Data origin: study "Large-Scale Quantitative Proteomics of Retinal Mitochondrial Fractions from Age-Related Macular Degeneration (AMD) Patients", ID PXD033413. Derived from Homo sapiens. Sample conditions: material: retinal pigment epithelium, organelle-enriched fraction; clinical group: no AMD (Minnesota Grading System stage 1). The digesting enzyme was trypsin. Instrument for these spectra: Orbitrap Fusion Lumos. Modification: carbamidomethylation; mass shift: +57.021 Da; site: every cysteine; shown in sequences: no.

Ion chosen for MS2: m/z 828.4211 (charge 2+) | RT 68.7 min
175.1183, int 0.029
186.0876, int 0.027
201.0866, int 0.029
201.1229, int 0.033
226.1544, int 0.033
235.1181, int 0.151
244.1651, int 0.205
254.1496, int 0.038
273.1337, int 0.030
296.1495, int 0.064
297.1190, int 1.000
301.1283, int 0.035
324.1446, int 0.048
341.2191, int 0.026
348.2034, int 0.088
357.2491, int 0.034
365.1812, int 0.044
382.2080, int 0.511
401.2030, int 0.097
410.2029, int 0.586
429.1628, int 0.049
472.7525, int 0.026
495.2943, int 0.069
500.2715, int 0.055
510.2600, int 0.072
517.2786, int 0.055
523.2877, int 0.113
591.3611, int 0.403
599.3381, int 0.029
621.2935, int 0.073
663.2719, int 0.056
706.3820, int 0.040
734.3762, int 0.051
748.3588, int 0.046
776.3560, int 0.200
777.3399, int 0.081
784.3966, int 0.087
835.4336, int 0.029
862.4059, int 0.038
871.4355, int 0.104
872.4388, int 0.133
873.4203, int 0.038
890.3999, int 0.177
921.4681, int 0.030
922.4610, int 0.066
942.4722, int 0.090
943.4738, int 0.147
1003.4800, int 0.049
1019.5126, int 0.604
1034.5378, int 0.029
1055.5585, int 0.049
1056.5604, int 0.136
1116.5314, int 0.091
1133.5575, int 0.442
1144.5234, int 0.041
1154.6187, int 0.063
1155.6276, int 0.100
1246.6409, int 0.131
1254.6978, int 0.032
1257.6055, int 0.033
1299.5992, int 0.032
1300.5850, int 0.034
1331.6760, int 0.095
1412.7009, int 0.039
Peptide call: (-17.03)-QGQIINPSEDPHLPK 99%
Molecular formula: C73H114N20O24 | Error: -2.3 ppm | Intensity explained: 66% | Bonds covered: 10 of 14 | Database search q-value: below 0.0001 | Precursor neutral mass: 1654.828 Da
Fragment ions: b3 = 297.12; y9 = 1019.51; b4 = 410.20; a4 = 382.21; y10 = 1133.56; y5 = 591.36; y2 = 244.17; internal PH = 235.12; y11 = 1246.64; b5 = 523.29; y10-NH3 = 1116.53; internal PHL = 348.20; y9++ = 510.26; a5 = 495.29; y8 = 922.46; internal PSEDPH = 663.27; b7 = 734.38; internal PSED = 429.16; b11-H2O = 1144.52; y6 = 706.38; y3 = 357.25; y2-H2O = 226.15; b12 = 1299.60; y7 = 835.43; internal GQ = 186.09; internal IIN = 341.22
Apparently also in the isolation window: VTAEVVLAHLGGGSTSR, charge 2, m/z 827.45; its peaks: y1 = 175.12; b2 = 201.12; b4 = 401.20; b5 = 500.27; b6 = 599.34; y7 = 621.29; y9 = 871.44; y10 = 942.47; y11 = 1055.56; y12 = 1154.62